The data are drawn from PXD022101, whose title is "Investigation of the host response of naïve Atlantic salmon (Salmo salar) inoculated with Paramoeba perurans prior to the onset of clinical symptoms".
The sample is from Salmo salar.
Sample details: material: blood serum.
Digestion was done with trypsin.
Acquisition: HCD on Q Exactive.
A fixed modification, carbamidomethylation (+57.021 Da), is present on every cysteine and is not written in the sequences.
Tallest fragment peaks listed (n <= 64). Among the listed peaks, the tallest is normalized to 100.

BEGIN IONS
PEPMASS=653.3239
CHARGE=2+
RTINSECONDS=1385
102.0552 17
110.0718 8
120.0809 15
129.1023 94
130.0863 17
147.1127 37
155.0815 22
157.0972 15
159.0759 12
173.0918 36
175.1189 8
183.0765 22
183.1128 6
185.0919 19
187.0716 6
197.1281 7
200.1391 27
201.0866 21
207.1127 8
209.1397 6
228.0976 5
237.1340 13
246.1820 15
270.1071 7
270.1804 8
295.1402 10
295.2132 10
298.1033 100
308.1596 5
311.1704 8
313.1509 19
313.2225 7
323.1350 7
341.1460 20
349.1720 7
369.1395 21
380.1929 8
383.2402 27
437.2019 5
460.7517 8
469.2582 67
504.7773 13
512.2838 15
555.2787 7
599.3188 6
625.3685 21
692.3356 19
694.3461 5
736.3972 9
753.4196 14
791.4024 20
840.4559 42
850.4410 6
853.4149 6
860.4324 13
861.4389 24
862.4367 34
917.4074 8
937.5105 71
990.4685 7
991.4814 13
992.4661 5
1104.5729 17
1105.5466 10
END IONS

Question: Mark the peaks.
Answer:
| m/z | ion |
|---|---|
| 102.0552 | imm(E) |
| 110.0718 | imm(H) |
| 129.1023 | y1-18 |
| 130.0863 | y1-17 |
| 147.1127 | y1 |
| 155.0815 | a2 |
| 157.0972 | internal-PS-28 |
| 159.0759 | internal-AD-28 |
| 183.0765 | b2 |
| 185.0919 | internal-PS |
| 187.0716 | internal-AD |
| 209.1397 | internal-HV-28 |
| 237.1340 | internal-HV |
| 246.1820 | y2 |
| 270.1071 | a3 |
| 295.1402 | internal-PSQ-18 |
| 298.1033 | b3 |
| 313.1509 | internal-PSQ |
| 341.1460 | a4 |
| 369.1395 | b4 |
| 380.1929 | internal-LEH |
| 383.2402 | y3 |
| 469.2582 | y8^2+ |
| 504.7773 | y9^2+ |
| 512.2838 | y4 |
| 555.2787 | internal-PSQLE |
| 625.3685 | y5 |
| 692.3356 | internal-PSQLEH |
| 736.3972 | y6-17 |
| 753.4196 | y6 |
| 840.4559 | y7 |
| 937.5105 | y8 |

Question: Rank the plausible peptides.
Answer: [Gln->pyro-Glu]-QADAPSQLEHVK - 99%

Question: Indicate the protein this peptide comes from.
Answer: Apolipoprotein A-I (apoa1, P27007), residues 22 to 33; the same sequence is also encoded elsewhere (other genes: 2).

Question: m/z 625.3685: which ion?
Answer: The peak at m/z 625.3685 belongs to y5, i.e. the last 5 residues (LEHVK), charge 1+.